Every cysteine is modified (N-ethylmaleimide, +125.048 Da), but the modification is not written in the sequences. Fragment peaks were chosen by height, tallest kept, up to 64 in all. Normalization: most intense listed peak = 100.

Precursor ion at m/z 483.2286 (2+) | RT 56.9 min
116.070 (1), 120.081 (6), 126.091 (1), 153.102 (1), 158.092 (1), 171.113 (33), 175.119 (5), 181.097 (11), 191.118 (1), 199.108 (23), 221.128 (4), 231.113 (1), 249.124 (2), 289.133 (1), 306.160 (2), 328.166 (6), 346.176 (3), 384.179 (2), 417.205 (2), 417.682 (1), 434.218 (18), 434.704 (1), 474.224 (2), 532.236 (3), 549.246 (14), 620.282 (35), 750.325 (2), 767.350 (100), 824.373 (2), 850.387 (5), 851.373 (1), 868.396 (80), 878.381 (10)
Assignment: PTFADQMR [99%]
PTMs: none
Share of listed intensity explained: 95%
Cleavages seen: 7 of 7
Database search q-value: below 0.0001
Protein match: Uncharacterized protein (FGENESH: predicted gene_10.91, A0A0K3CKD2)
Protein positions: 295-302
Taxon: Rhodotorula toruloides
Specificity: one end was not made by the enzyme
Order not shown by the fragments: none
Marked peaks:
y1 175.119
y2 306.160
y3 434.218
y4 549.246
y5 620.282
y6 767.350
y6 2+ 384.179
y7 868.396
y7 2+ 434.704
b2 199.108
b3 346.176
b5 532.236
y1-NH3 158.092
y2-NH3 289.133
y6-NH3 750.325
y7-H2O 850.387
y7-NH3 851.373
b2-H2O 181.097
b3-H2O 328.166
a2 171.113
prec-H2O 2+ 474.224
int. TF-CO 221.128
int. TF-H2O 231.113
int. TF 249.124
Imm-F 120.081

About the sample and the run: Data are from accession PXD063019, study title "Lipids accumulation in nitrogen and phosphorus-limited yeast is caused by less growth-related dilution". Organisms in this study: Yarrowia lipolytica and Rhodotorula toruloides. The sample: strain: IFO0880; material: cells; method: label-free data-dependent acquisition, Orbitrap Fusion Lumos. The enzyme used for digestion was trypsin. Peptides were fragmented with HCD.